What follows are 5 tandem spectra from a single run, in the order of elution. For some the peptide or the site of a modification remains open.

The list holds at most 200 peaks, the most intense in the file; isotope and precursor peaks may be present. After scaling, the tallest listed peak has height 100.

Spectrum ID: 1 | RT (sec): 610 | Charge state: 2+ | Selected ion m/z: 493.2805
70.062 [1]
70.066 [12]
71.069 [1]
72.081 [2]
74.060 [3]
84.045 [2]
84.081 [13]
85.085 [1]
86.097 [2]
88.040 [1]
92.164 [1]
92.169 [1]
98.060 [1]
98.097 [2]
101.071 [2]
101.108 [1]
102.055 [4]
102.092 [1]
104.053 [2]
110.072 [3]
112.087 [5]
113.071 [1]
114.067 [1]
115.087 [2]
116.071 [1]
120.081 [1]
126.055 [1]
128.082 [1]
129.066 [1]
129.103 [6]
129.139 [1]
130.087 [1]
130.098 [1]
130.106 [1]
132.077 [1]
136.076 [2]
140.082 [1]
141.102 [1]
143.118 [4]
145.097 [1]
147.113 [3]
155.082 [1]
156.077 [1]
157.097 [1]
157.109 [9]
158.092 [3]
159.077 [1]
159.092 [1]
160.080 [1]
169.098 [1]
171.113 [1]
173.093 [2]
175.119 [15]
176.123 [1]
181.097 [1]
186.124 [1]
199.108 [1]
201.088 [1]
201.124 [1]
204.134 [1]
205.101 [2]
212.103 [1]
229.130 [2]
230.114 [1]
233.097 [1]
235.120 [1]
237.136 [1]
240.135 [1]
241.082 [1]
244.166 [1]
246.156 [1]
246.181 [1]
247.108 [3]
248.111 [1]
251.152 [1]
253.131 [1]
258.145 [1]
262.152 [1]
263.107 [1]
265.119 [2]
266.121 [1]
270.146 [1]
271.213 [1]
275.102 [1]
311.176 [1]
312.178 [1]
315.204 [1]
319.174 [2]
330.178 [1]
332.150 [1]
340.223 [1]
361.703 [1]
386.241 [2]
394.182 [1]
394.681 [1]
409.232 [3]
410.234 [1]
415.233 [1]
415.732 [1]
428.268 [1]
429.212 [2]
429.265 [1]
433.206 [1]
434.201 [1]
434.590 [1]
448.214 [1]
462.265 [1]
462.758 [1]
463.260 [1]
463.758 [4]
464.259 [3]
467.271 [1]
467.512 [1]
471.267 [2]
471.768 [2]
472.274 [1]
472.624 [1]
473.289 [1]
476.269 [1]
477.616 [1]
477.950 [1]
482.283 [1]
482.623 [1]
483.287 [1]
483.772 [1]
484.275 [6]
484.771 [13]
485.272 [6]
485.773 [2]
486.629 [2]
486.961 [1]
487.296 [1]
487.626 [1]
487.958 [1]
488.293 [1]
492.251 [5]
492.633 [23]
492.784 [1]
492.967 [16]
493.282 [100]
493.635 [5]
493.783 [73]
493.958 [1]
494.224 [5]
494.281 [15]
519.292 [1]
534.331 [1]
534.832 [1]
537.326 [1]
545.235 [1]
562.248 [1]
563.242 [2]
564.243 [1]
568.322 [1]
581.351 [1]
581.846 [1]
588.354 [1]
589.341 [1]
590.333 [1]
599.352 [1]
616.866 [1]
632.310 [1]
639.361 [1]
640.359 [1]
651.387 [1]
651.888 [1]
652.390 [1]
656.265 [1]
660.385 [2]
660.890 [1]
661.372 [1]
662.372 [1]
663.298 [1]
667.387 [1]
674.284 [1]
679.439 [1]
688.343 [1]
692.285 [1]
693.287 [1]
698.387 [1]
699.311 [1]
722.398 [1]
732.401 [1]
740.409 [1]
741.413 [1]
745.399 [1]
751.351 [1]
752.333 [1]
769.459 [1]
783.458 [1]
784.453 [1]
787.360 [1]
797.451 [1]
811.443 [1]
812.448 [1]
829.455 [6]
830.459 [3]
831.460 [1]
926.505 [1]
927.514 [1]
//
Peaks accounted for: immonium P at 70.066, immonium P+i at 71.069, immonium T at 74.060, immonium R-NH3 at 112.087, y(1)-H2O at 157.109, y(1)-NH3 at 158.092, y(1) at 175.119, y(1)+i at 176.123, y(2)-NH3 at 229.130, b(2)-NH3 at 237.136, int(PAA) at 240.135, y(2) at 246.156, b(7)-H2O^2 at 311.176, y(3)-NH3 at 330.178, b(8)-H2O^2 at 361.703, y(9)^2 at 415.233, y(9)^2+i at 415.732, b(5) at 467.271, precursor-H2O^2 at 484.275, precursor-NH3^2 at 484.771, precursor-NH3^2+i at 485.272, precursor-NH3^2+2i at 485.773, precursor^2 at 493.282, precursor^2+i at 493.783, precursor^2+2i at 494.281, y(5) at 519.292, b(6) at 568.322, y(6) at 590.333, b(7) at 639.361, b(7)+i at 640.359, y(7) at 661.372, y(7)+i at 662.372, b(8)-H2O at 722.398, y(8) at 732.401, b(8) at 740.409, b(8)+i at 741.413, b(9) at 811.443, b(9)+i at 812.448, y(9) at 829.455, y(9)+i at 830.459, y(9)+2i at 831.460
Top candidate: RPAAATATAR
Probability: 99%
Next best: none
Modifications: none; Taxon: Mus musculus; Observed mass: 984.546 Da

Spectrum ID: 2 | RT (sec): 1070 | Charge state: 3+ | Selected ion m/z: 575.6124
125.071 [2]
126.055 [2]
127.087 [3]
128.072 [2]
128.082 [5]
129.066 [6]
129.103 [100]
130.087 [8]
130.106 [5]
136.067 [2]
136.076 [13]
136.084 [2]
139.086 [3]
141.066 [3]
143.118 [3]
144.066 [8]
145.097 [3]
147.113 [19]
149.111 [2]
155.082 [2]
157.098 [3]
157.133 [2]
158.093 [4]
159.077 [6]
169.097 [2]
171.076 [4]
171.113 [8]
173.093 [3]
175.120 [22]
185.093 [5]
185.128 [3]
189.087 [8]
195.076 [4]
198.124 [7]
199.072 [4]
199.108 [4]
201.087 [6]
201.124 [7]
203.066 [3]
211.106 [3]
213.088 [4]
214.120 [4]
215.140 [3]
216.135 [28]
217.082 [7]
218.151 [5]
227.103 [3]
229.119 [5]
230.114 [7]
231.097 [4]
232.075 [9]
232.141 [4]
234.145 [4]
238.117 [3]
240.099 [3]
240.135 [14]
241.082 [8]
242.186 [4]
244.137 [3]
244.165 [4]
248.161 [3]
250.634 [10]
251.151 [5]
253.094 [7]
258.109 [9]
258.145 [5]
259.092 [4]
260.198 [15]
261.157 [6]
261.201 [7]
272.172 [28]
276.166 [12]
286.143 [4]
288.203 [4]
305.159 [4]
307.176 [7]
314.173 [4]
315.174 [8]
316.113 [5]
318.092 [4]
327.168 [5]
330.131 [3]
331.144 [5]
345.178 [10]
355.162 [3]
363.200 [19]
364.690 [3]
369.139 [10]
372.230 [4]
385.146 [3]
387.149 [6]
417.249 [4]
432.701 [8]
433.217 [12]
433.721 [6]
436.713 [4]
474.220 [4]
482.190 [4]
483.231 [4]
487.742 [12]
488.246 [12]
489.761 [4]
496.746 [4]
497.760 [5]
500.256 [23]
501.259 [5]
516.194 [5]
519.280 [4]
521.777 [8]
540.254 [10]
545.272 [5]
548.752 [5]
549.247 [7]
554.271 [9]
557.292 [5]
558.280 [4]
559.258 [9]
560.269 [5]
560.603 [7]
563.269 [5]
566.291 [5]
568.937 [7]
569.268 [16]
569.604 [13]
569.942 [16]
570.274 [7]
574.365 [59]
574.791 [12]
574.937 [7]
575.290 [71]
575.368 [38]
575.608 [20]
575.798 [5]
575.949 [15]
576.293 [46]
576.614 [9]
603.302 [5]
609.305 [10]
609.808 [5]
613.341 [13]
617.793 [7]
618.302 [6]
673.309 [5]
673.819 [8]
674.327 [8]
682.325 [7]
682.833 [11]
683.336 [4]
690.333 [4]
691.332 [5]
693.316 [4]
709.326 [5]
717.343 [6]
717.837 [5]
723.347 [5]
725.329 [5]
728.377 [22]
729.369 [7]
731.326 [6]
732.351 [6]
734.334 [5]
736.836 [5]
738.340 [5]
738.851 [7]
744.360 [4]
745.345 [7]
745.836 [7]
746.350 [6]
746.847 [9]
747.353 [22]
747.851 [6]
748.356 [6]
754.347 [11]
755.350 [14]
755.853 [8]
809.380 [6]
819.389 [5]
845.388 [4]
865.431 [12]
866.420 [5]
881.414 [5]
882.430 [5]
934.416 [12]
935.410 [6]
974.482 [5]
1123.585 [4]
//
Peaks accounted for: y(1)-NH3 at 158.093, b(3)^2 at 173.093, y(1) at 175.120, b(2)-H2O at 198.124, b(2)-NH3 at 199.108, b(2) at 216.135, y(4)^2 at 250.634, y(2) at 276.166, y(5)^2 at 307.176, b(3)-H2O at 327.168, b(3) at 345.178, y(3) at 363.200, y(6)^2 at 364.690, int(EEQ-H2O) at 369.139, int(EEQ) at 387.149, y(7)-NH3^2 at 432.701, b(4) at 474.220, y(4)-NH3 at 483.231, y(8)^2 at 497.760, y(4) at 500.256, y(4)+i at 501.259, int(EEQE) at 516.194, precursor-NH3^3 at 569.942, precursor-NH3^3+i at 570.274, y(5) at 613.341, y(10)-NH3^2 at 617.793, b(11)-NH3^2 at 673.309, y(11)-NH3^2 at 682.325, y(11)-NH3^2+i at 682.833, y(11)-NH3^2+2i at 683.336, b(12)^2 at 725.329, y(6) at 728.377, b(6) at 731.326, y(12)-NH3^2 at 746.847, y(12)^2 at 755.350, y(12)^2+i at 755.853, y(13)^2 at 819.389, y(7) at 881.414
Top candidate: SKEEQELH(ox)DIHSTR
Probability: 40%
Next best: none
Observed mass: 1723.815 Da

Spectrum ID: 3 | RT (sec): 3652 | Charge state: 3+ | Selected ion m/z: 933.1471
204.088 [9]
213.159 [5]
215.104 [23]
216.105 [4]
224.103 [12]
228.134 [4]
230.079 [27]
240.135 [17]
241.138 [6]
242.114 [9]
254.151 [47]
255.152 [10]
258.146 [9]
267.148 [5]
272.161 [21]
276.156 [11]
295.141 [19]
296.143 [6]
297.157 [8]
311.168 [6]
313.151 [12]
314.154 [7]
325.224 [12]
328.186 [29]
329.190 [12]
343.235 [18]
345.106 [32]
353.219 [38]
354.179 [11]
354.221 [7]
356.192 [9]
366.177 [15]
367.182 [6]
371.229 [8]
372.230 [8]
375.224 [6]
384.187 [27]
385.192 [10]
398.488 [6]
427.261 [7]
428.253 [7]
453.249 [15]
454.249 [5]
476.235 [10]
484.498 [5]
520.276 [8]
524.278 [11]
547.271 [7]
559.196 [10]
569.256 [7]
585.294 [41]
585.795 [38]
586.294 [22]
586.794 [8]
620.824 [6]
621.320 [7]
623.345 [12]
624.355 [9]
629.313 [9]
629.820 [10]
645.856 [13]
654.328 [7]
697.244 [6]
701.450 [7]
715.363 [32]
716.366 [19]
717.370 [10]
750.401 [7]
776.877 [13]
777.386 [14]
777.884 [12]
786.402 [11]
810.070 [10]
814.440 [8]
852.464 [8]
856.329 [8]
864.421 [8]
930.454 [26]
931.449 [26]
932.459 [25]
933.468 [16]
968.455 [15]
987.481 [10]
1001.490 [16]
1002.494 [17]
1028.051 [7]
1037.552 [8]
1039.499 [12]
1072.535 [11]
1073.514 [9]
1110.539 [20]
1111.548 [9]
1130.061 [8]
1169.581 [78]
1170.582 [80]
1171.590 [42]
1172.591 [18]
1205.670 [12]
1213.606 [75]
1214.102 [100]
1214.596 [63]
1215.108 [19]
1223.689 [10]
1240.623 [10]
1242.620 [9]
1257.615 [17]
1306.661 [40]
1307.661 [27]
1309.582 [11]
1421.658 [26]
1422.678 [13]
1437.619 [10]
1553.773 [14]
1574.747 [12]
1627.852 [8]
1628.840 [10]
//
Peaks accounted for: none
Top candidate: none found
Observed mass: 2796.419 Da

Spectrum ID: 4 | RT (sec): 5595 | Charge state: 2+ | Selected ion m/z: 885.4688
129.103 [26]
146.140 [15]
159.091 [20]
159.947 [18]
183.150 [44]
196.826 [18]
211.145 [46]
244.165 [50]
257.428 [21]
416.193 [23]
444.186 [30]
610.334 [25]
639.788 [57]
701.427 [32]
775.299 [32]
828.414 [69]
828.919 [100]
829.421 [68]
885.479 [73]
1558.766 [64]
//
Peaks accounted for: y(1)-H2O at 129.103, a(2) at 183.150, b(2) at 211.145, y(2) at 244.165, y(14)^2 at 828.414, y(14)^2+i at 828.919, y(14)^2+2i at 829.421, y(13) at 1558.766
Top candidate: LPPDC(cam)C(cam)PLLVFVNPK with an M+1 precursor
Probability: 35%
Next best: none
Observed mass: 1768.923 Da (M+1 peak)

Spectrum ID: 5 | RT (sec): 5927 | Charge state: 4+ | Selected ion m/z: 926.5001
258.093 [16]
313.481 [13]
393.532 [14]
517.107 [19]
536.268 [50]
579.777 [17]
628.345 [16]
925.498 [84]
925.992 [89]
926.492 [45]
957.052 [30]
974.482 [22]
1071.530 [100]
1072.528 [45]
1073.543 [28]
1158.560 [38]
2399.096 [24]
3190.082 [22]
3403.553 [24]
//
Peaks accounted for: y(11)^2 at 536.268, y(6) at 628.345, y(11) at 1071.530, y(11)+i at 1072.528
Top candidate: RGPNKFFFQMSHPIPSYLIALAIGDLASAEVGPR with an M+3 precursor
Probability: 50%
Next best: RGPN(deam)KFFFQMSHPIPSYLIALAIGDLASAEVGPR with an M+2 precursor [10%]
Observed mass: 3701.971 Da (M+3 peak)

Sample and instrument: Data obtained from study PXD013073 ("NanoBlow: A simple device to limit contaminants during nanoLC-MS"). Taxon: Mus musculus. Whole mouse brain lysed in SDC, reduced/alkylated, trypsin digested, HLB-SPE cleanup; Easy-nLC 1000 with 7 cm C18-AQ column, 12 or 120 min gradients, Q Exactive positive mode, top-15 DDA HCD. Sample details: material: brain tryptic digest; dose: 100 ng peptide injected. The proteins were cleaved with trypsin. Instrument = Q Exactive; fragmentation = HCD.